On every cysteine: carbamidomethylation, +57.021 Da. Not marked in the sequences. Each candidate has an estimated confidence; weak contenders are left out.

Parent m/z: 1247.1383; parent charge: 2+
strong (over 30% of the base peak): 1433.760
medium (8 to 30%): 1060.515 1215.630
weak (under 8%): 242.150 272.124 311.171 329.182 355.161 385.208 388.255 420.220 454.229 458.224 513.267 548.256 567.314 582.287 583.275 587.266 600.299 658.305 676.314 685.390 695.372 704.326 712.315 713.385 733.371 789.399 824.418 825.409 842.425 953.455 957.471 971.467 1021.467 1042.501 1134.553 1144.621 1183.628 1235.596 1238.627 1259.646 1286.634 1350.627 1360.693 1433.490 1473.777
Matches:
  KAM(+15.99)LEDM(+15.99)AVLTNGQLITEDAGLK (confidence 0.90)
Mods: oxidation on M3 and oxidation on M7; Formula: C105H181N27O38S2; Monoisotopic mass: 2492.2502 Da; Mass error: +4.7 ppm; Intensity explained: 7%; Bonds covered: 7 of 22; Neutral mass: 2492.262 Da
Peak assignments: 388.255 y(4); 704.326 b(6); 733.371 y(7); 957.471 b(9)-64; 1021.467 b(9); 1134.553 b(10); 1144.621 y(11); 1235.596 b(11); 1238.627 p-17^2

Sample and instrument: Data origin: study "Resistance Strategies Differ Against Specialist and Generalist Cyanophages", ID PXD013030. Recorded for this sample: organism: Synechococcus; treatment: cyanophage infection. Enzyme: trypsin. Peptides were fragmented with HCD and the spectra were recorded on Q Exactive.